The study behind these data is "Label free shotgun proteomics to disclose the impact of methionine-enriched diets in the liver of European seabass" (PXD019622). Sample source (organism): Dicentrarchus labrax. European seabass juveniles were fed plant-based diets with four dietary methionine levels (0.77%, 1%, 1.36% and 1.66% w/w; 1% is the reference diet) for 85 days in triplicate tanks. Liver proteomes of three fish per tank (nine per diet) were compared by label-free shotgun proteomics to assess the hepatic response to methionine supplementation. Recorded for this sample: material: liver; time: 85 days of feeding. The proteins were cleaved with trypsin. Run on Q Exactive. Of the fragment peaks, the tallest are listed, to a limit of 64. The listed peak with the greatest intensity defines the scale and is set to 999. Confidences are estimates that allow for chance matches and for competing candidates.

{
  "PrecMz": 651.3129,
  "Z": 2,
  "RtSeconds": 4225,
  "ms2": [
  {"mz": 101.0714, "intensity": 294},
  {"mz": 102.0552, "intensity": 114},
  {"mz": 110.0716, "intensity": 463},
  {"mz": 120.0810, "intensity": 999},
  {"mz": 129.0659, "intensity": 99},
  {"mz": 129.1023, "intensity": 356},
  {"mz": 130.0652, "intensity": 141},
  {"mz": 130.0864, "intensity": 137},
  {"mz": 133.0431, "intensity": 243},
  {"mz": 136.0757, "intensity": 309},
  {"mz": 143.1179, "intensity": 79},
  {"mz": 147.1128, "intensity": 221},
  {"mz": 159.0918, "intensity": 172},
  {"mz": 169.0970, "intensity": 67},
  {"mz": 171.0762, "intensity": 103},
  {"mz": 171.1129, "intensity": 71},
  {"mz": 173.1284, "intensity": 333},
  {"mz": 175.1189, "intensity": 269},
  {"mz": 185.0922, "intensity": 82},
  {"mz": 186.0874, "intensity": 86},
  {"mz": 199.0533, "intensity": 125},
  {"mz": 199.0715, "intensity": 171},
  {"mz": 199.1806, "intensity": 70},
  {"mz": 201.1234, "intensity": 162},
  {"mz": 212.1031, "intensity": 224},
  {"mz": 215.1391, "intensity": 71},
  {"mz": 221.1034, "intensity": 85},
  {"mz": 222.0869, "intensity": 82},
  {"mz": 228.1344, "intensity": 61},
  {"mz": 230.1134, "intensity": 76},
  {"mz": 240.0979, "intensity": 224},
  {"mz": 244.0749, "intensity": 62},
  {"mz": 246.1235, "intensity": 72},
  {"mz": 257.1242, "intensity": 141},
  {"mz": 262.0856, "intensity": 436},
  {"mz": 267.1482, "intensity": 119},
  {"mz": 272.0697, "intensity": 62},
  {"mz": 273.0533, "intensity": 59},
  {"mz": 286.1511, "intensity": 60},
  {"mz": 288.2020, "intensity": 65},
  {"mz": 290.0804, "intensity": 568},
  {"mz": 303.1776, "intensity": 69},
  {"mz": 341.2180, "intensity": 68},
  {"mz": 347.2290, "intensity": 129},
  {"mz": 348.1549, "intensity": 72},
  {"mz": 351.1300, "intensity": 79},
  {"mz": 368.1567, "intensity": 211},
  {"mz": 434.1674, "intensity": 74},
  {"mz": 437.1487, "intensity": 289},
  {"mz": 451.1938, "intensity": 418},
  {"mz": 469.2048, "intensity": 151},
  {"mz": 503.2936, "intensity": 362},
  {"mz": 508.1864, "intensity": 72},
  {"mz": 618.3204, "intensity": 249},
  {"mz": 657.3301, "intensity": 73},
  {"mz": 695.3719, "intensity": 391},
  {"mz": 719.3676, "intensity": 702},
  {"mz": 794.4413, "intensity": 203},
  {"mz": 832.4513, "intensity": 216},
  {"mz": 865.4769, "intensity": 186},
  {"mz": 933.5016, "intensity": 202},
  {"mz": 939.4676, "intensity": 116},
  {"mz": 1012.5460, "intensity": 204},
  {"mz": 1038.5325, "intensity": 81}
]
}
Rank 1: C(cam)EFAVGYQSLK, probability 99%
Elemental formula: C58H88N14O18S; Explained intensity: 44%; Bonds covered: 6 of 10; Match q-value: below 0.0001; Residues whose order the peaks leave open: C1-E2, G6-Q8, S9-L10
Assigned peaks: {"120.0810": "imm F", "290.0804": "b2", "262.0856": "a2", "695.3719": "y6", "129.1023": "y1-H2O", "136.0757": "imm Y", "101.0714": "imm Q", "437.1487": "b3", "133.0431": "a1", "147.1128": "y1", "1012.5460": "y9", "794.4413": "y7", "865.4769": "y8", "130.0864": "y1-NH3", "347.2290": "y3", "102.0552": "imm E", "348.1549": "int EFA", "508.1864": "b4", "272.0697": "b2-H2O", "228.1344": "int AVG"}